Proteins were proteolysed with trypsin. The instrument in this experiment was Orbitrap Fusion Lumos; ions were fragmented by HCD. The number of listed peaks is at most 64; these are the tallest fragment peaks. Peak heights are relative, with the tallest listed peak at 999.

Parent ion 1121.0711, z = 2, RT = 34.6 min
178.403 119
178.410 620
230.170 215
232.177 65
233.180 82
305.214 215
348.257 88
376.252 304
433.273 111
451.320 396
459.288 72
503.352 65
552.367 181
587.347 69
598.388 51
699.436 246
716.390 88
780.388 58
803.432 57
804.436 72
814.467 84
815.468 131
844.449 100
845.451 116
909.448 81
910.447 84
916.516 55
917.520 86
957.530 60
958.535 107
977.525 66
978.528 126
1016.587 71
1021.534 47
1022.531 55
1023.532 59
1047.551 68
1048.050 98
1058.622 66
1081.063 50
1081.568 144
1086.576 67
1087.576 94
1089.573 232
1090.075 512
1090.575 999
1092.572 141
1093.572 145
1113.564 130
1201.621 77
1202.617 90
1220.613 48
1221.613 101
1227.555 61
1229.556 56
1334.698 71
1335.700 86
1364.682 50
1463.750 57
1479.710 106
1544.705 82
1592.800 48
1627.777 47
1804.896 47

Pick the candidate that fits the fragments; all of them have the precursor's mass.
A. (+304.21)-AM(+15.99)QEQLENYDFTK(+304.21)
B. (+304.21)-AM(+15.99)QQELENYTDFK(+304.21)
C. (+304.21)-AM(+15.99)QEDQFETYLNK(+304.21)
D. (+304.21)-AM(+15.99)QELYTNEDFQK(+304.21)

Best fit: A

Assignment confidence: 99%
Fragment assignments:
whole tag	305.214
a1	348.257
b1	376.252
y1	451.320
b2-CH4SO	459.288
y2	552.367
b3-CH4SO	587.347
y3	699.436
b4-CH4SO	716.390
b4	780.388
y4	814.467
b5-CH4SO	844.449
b6-CH4SO	957.530
y5	977.525
b6	1021.534
b6+i	1022.531
b6+2i	1023.532
b7-CH4SO	1086.576
y7	1220.613